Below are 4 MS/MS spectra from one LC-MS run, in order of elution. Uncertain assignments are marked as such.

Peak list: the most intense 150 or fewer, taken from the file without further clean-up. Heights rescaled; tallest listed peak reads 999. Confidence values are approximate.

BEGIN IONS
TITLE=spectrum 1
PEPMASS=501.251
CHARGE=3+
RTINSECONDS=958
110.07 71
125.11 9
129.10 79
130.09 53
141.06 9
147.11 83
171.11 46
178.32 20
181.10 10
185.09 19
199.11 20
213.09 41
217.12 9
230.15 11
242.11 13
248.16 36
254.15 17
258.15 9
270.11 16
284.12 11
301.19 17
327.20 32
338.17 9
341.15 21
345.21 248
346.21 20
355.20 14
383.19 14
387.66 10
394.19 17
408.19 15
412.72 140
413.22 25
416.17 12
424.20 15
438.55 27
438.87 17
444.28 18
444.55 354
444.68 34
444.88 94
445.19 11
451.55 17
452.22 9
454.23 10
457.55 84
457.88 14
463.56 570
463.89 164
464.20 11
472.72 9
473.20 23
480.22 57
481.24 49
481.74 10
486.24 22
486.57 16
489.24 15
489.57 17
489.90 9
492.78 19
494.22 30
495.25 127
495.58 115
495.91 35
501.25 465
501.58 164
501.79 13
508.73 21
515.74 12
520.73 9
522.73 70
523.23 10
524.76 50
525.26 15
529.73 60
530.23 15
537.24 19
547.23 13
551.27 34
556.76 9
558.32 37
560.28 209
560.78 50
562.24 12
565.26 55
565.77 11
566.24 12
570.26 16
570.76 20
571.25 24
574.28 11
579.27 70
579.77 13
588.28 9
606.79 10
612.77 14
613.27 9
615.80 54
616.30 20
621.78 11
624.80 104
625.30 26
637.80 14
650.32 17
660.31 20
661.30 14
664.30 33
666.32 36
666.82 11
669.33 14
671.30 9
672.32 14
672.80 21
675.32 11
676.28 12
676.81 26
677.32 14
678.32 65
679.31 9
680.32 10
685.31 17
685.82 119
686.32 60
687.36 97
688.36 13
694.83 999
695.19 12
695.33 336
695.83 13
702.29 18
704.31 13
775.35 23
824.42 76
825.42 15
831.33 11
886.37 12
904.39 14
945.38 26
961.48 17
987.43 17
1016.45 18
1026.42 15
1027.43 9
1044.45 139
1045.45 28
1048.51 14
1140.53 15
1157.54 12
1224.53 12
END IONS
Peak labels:
147.11 y1+ +K
248.16 y2+ +T
345.21 y3+ +P
444.28 y4+ +V
558.32 y5+ +N
687.36 y6+ +E
824.42 y7+ +H
412.72 y7++
961.48 y8+ +H
481.24 y8++
1048.51 y9+ +S
524.76 y9++
560.28 y10++ +A
624.80 y11++ +E
666.32 y12++ +T(-h2o)
444.55 y12+++
694.83 y13++ +G
463.56 y13+++
171.11 b2+ +LG
254.15 b3+ +T(-h2o)
383.19 b4+ +E
454.23 b5+ +A
678.32 b7+ +SH
408.19 b8++ +H
472.72 b9++ +E
529.73 b10++ +N
1157.54 b11+ +V
579.27 b11++
129.10 y1-H2O+
130.09 y1-NH3+
230.15 y2-H2O+
327.20 y3-H2O+
551.27 y10-H2O++
615.80 y11-H2O++
685.82 y13-H2O++
660.31 b7-H2O+
520.73 b10-H2O++
570.26 b11-H2O++
570.76 b11-NH3++
355.20 a4+
650.32 a7+
495.25 precursor-H2O+++
501.25 precursor+++
141.06 internal GT(-h2o)
181.10 internal PT-H2O
185.09 internal T(-h2o)E-CO
199.11 internal PT
213.09 internal T(-h2o)E
270.11 internal GT(-h2o)E
284.12 internal T(-h2o)EA
341.15 internal GT(-h2o)EA
480.22 internal HENV
110.07 immonium H
346.21 y3+ M+1
413.22 y7++ M+1
444.88 y12+++ M+1
463.89 y13+++ M+1
481.74 y8++ M+1
495.58 precursor-H2O+++ M+1
495.91 precursor-H2O+++ M+2
501.58 precursor+++ M+1
525.26 y9++ M+1
530.23 b10++ M+1
560.78 y10++ M+1
579.77 b11++ M+1
616.30 y11-H2O++ M+1
625.30 y11++ M+1
666.82 y12++ M+1
686.32 y13-H2O++ M+1
688.36 y6+ M+1
695.33 y13++ M+1
695.83 y13++ M+2
825.42 y7+ M+1
Candidate: LGT(-h2o)EASHHENVPTK 55%; or LGTE(-h2o)ASHHENVPTK 35%
Positional isomers that this scan does not fully resolve.

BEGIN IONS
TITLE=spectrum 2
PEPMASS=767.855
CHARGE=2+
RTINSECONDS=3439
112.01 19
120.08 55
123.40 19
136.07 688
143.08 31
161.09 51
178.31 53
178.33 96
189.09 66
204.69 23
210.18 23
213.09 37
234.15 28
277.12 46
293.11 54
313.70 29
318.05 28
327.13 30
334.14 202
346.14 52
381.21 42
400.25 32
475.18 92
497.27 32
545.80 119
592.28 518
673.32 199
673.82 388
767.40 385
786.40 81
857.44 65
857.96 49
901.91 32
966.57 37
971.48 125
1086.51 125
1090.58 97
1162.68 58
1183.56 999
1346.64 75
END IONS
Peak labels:
234.15 y2+ +SK
381.21 y3+ +F
673.32 y5+ +YE
786.40 y6+ +I
857.44 y7+ +A
971.48 y8+ +N
1086.51 y9+ +D
1183.56 y10+ +P
592.28 y10++
1346.64 y11+ +Y
673.82 y11++
189.09 b2+ +TS
334.14 b3-H2O+
161.09 a2+
213.09 internal PD
277.12 internal EF
293.11 internal YE
327.13 internal PDN
120.08 immonium F
136.07 immonium Y
Candidate: TSYPDNAIYEFSK 99%
Chemical formula: C70H99N15O24
Calculated monoisotopic mass: 1533.6987 Da
Backbone bonds with an ion: 9 of 12
Specificity: one end was not made by the enzyme

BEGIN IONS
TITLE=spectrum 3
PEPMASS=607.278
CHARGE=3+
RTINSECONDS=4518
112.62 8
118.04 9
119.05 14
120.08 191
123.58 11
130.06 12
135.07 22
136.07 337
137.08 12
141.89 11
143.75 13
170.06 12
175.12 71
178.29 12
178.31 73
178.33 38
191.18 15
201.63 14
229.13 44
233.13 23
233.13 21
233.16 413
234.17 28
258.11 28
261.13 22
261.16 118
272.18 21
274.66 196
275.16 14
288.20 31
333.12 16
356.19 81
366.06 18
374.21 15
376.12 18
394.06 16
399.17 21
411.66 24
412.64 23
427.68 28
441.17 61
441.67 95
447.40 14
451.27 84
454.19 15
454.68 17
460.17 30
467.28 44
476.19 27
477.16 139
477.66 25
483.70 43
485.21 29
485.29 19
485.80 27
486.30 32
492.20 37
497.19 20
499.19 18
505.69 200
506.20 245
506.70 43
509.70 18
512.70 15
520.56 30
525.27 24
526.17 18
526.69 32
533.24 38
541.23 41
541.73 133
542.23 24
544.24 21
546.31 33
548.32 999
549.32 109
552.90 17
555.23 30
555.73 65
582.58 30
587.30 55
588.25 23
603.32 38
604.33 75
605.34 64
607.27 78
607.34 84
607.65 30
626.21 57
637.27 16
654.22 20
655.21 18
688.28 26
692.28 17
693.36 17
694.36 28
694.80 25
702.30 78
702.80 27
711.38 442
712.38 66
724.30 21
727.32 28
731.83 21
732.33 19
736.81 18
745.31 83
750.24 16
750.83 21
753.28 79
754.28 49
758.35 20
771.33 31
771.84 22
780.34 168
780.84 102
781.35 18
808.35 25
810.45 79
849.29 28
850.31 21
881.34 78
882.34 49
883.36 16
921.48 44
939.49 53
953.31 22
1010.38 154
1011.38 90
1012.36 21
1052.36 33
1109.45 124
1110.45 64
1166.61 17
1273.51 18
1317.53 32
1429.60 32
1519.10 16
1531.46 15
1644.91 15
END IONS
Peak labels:
175.12 y1+ +R
288.20 y2+ +L
451.27 y3+ +Y
548.32 y4+ +P
274.66 y4++
711.38 y5+ +Y
356.19 y5++
810.45 y6+ +V
939.49 y7+ +E
1166.61 y9+ +VQ
780.34 y12++ +PNE(fe)
520.56 y12+++
261.16 b2+ +IF
654.22 b5+ +PNE(fe)
753.28 b6+ +V
881.34 b7+ +Q
1010.38 b8+ +E
1109.45 b9+ +V
694.36 y5-NH3+
921.48 y7-H2O+
525.27 y8-H2O++
771.33 y12-H2O++
233.16 a2+
626.21 a5+
607.27 precursor+++
258.11 internal QE
120.08 immonium F
136.07 immonium Y
137.08 immonium Y M+1
234.17 a2+ M+1
275.16 y4++ M+1
549.32 y4+ M+1
712.38 y5+ M+1
754.28 b6+ M+1
780.84 y12++ M+1
781.35 y12++ M+2
882.34 b7+ M+1
1011.38 b8+ M+1
1110.45 b9+ M+1
Candidate: IFPNEVQEVYPYLR plus an iron(III) ion in place of three protons (+52.911 Da), site not determined 90%

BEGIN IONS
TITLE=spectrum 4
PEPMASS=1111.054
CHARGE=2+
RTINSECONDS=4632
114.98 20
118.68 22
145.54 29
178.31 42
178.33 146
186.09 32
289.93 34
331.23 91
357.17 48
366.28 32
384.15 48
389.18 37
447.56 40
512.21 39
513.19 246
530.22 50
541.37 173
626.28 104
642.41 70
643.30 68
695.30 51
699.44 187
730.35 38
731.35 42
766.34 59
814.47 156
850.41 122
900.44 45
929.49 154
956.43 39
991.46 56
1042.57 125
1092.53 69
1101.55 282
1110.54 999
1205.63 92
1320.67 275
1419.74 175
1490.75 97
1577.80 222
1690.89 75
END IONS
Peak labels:
331.23 y3+ +ALK
541.37 y5+ +PI
642.41 y6+ +T
699.44 y7+ +G
814.47 y8+ +D
929.49 y9+ +D
1042.57 y10+ +L
1205.63 y11+ +Y
1320.67 y12+ +D
1419.74 y13+ +V
1490.75 y14+ +A
1577.80 y15+ +S
1690.89 y16+ +L
186.09 b2+ +QG
530.22 b5+ +TNE
643.30 b6+ +L
900.44 b9+ +SAV
384.15 b4-NH3+
512.21 b5-H2O+
513.19 b5-NH3+
626.28 b6-NH3+
1101.55 precursor-H2O++
357.17 internal NEL
Candidate: QGTNELSAVDYLDDGTPIALK selected as M+1 99%
Chemical formula: C96H154N24O36
Calculated monoisotopic mass: 2219.0958 Da
Backbone bonds with an ion: 14 of 20

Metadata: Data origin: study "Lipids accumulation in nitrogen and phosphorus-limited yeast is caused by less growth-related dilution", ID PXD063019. The study covers Yarrowia lipolytica and Rhodotorula toruloides. Conditions of this sample: strain: IFO0880; material: cells; method: label-free data-dependent acquisition, Orbitrap Fusion Lumos. Digestion enzyme: trypsin. Fragmentation method: HCD.